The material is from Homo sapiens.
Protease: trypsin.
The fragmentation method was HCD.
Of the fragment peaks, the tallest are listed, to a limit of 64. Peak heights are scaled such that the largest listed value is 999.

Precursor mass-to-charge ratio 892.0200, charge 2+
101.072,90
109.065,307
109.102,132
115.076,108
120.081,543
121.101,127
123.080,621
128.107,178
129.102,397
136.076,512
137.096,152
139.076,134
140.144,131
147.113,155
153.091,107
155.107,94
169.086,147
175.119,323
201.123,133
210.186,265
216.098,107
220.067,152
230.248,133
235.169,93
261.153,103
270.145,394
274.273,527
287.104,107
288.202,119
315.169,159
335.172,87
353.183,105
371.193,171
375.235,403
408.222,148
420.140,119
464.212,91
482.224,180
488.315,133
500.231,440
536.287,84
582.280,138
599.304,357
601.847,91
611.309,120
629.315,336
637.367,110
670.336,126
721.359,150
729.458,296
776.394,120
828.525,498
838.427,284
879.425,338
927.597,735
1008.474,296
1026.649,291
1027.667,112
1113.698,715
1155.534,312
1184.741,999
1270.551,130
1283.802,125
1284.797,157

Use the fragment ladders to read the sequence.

From precursor m/z 892.0200 and charge 2+, the neutral mass comes to 1782.025 Da.

We read the y series from the C-terminus, starting from water plus a proton (19.018):
y1 175.119: +156.101 = R
y2 288.202: +113.083 = L/I
y3 375.235: +87.033 = S
y4 488.315: +113.080 = L/I
y6 729.458: +241.143 = possibly L/I + Q
y7 828.525: +99.067 = V
y8 927.597: +99.072 = V
y9 1026.649: +99.052 = V
y10 1113.698: +87.049 = S
y11 1184.741: +71.043 = A
y12 1283.802: +99.061 = V
What is left from the last y ion to MH+: 499.23 = residues not identified by this step

For the b series, read from the N-terminus and start from a proton (1.007):
b? 270.145: +269.138 = residues not identified by this step
b? 371.193: +101.048 = T
b? 500.231: +129.038 = E
b? 599.304: +99.073 = V
b? 670.336: +71.032 = A

The steps fix <gap 269.138>TEVASVVV<gap 241.143>LSLR, where a mass stands for residues that they leave open. Leu and Ile weigh the same, so both are written L.

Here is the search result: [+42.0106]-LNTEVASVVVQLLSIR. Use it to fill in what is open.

The gap of 269.138 is [+42.0106]-LN, calculated 269.138.
The gap of 241.143 is QL, calculated 241.143.
Peptide mass: 1782.025 Da (calculated).

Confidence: confident, 99%
Identified fragments:
* 101.072 = Q immonium
* 128.107 = a1
* 175.119 = y1
* 201.123 = internal-LS
* 216.098 = internal-NT
* 270.145 = b2
* 288.202 = y2
* 353.183 = b3-H2O
* 371.193 = b3
* 375.235 = y3
* 482.224 = b4-H2O
* 488.315 = y4
* 500.231 = b4
* 582.280 = b5-NH3
* 599.304 = b5
* 670.336 = b6
* 729.458 = y6
* 828.525 = y7
* 838.427 = b8-H2O
* 927.597 = y8
* 1026.649 = y9
* 1113.698 = y10
* 1184.741 = y11
* 1283.802 = y12
* 1284.797 = y12 13C